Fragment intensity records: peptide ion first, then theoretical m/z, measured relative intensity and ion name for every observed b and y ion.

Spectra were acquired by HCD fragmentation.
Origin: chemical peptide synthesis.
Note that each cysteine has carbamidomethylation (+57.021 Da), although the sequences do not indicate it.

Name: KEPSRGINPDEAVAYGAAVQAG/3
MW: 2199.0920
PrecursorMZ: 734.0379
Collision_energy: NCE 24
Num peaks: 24
147.076 130 y2+
275.135 197 y3+
374.203 33 y4+
441.743 14 b8++
445.241 8 y5+
547.783 15 b10++
573.299 7 y7+
612.304 19 b11++
647.823 82 b12++
697.357 188 b13++
732.876 363 b14++
736.362 14 y8+
807.400 14 y9+
814.407 149 b15++
842.918 294 b16++
878.437 459 b17++
882.479 29 b8+
913.955 999 b18++
963.489 505 b19++
971.984 16 y20++
1027.519 235 b20++
1294.639 15 b12+
1393.707 10 b13+
1464.744 9 b14+

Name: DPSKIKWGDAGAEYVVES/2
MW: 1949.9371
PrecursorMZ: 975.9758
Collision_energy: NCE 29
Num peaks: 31
106.050 19 y1+
213.087 117 b2+
235.092 95 y2+
300.119 129 b3+
334.161 109 y3+
428.214 253 b4+
433.229 26 y4+
541.298 280 b5+
578.293 26 b11++
596.293 35 y5+
613.812 103 b12++
669.393 56 b6+
678.333 575 b13++
759.865 999 b14++
809.399 853 b15++
826.420 70 y15++
855.472 94 b7+
858.933 392 b16++
869.936 29 y16++
912.494 81 b8+
918.462 206 y17++
923.455 195 b17++
1027.521 93 b9+
1098.558 83 b10+
1155.579 35 b11+
1226.616 70 b12+
1282.559 26 y12+
1355.659 147 b13+
1410.654 57 y13+
1518.722 95 b14+
1617.791 106 b15+

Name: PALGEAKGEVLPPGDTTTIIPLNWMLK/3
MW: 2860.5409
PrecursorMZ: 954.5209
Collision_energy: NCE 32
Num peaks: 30
147.113 115 y1+
169.097 305 b2+
260.197 131 y2+
282.181 192 b3+
339.203 62 b4+
391.237 90 y3+
427.224 131 b9++
451.252 46 y7++
468.245 91 b5+
476.759 55 b10++
533.301 37 b11++
539.282 141 b6+
577.317 121 y4+
581.827 44 b12++
667.377 97 b7+
691.360 125 y5+
716.378 41 b15++
724.399 80 b8+
817.425 41 b17++
850.458 82 y15++
853.441 159 b9+
898.984 469 y16++
901.496 866 y7+
924.491 39 b19++
952.510 361 b10+
955.526 999 y17++
1014.581 326 y8+
1065.594 816 b11+
1127.665 97 y9+
1228.712 102 y10+

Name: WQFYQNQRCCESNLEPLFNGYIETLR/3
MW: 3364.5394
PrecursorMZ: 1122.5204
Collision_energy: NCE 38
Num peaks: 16
175.119 323 y1+
288.203 86 y2+
315.145 609 b2+
389.251 235 y3+
462.214 141 b3+
518.293 111 y4+
631.377 126 y5+
656.288 25 b9++
794.441 87 y6+
851.462 239 y7+
965.505 290 y8+
1112.573 348 y9+
1225.658 94 y10+
1322.710 999 y11+
1451.753 99 y12+
1564.837 40 y13+

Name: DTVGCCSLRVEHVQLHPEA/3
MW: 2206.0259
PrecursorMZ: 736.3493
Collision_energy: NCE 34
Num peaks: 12
217.082 782 b2+
316.150 999 y3+
453.209 176 y4+
566.293 83 y5+
707.814 179 b12++
714.391 128 y12++
757.907 109 y13++
793.420 123 y7+
821.377 225 b14++
930.479 124 y8+
946.449 482 y16++
995.983 126 y17++